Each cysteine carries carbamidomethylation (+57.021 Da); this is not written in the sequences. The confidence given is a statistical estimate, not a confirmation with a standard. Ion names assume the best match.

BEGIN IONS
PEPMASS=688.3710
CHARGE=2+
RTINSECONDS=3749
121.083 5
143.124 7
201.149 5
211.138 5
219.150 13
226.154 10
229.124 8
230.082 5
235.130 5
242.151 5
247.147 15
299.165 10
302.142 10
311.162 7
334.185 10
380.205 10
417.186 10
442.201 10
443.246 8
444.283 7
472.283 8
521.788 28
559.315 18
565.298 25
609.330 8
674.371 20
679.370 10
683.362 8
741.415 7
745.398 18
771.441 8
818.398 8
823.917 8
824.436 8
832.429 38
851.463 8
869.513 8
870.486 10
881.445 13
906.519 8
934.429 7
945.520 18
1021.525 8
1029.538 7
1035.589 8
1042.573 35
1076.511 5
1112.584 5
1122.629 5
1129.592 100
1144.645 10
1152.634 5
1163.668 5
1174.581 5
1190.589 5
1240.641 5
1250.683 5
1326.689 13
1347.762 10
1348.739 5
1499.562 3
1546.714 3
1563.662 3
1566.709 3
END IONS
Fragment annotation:
559.315 y(5)
745.398 y(6)
832.429 y(7)
945.520 y(8)
1042.573 y(9)
521.788 y(9) 2+
1129.592 y(10)
565.298 y(10) 2+
247.147 b(2)
1112.584 y(10)-NH3
219.150 a(2)
679.370 p-H2O 2+
Matches:
- FVSPLSWDLVGR (firm)
Molecular formula: C65H98N16O17
Precursor mass error: -1.6 ppm
Intensity explained: 45%
Cleavages seen: 6 of 11
Measured neutral mass: 1374.727 Da
Order not fixed by the main ion series: F1-V2, D8-R12

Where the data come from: Cleaved with trypsin.